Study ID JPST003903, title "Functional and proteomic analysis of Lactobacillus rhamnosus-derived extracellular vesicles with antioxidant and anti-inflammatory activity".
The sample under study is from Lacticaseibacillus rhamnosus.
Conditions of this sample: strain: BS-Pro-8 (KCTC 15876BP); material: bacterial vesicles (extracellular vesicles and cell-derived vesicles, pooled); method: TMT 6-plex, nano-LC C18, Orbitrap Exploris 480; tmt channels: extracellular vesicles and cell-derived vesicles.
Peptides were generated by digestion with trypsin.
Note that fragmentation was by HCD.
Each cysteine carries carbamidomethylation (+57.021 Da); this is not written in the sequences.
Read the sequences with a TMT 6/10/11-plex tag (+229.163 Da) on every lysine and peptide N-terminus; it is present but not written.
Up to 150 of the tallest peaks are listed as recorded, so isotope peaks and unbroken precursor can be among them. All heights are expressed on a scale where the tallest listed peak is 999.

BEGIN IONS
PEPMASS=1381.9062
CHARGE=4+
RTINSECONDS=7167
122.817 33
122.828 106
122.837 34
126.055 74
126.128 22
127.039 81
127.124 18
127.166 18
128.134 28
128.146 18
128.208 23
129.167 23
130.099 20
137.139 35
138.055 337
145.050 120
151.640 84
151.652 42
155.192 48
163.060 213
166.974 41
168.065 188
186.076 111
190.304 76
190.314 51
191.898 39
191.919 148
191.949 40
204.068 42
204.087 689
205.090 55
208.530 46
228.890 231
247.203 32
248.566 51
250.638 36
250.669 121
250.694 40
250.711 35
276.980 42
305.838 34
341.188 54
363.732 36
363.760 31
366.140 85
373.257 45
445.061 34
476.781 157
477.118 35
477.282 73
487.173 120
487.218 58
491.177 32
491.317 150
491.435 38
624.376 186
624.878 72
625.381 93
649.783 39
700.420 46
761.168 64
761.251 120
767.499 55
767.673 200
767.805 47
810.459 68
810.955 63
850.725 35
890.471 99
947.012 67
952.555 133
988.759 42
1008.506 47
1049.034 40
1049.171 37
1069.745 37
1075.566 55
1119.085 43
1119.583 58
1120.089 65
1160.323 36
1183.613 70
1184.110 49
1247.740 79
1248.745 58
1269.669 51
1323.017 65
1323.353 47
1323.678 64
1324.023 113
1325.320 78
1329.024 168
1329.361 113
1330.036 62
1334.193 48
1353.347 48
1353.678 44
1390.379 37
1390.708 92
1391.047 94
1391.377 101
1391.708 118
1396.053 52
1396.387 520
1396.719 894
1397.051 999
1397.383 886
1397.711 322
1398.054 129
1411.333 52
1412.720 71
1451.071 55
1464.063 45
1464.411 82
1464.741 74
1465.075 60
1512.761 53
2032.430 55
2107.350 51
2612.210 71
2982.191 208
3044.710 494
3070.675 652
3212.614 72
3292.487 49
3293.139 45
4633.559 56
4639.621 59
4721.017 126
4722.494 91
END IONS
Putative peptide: SLGNVN(HexNAc2Hex7)FTVSAEAVESQELCGSEVPVVPEHGRK
Assignment confidence: 90%
Could also be: -
Modified residues: an N-glycan of composition HexNAc2Hex7 on N6; Calculated mass: 5523.5749 Da; Mass error: +3.8 ppm; Explained intensity: 46%; Protein match: Alpha-2-macroglobulin (A2M, Q7SIH1); Neutral mass: 5523.596 Da
Identified fragments:
- 126.128: tag reporter
- 127.124: tag reporter
- 128.134: tag reporter
- 138.055: HexNAc fragment oxonium
- 168.065: HexNAc-2H2O oxonium
- 186.076: HexNAc-H2O oxonium
- 204.087: HexNAc oxonium
- 205.090: HexNAc oxonium isotope
- 363.732: y4^2+
- 366.140: HexHexNAc oxonium
- 476.781: y6^2+
- 477.282: y6^2+ isotope
- 624.376: y9^2+
- 624.878: y9^2+ isotope
- 625.381: y9^2+ 2nd isotope
- 700.420: b5
- 810.459: y13^2+
- 810.955: y13^2+ isotope
- 890.471: y14^2+
- 947.012: y15^2+
- 952.555: y6
- 1008.506: y26^3+
- 1075.566: y17^2+
- 1119.085: y18^2+
- 1119.583: y18^2+ isotope
- 1120.089: y18^2+ 2nd isotope
- 1183.613: y19^2+
- 1184.110: y19^2+ isotope
- 1247.740: y9
- 1248.745: y9 isotope
- 1396.387: Y1^3+
- 1396.719: Y1^3+ isotope
- 1397.051: Y1^3+ 2nd isotope
- 1397.383: Y1^3+ 3rd isotope
- 1464.063: Y2^3+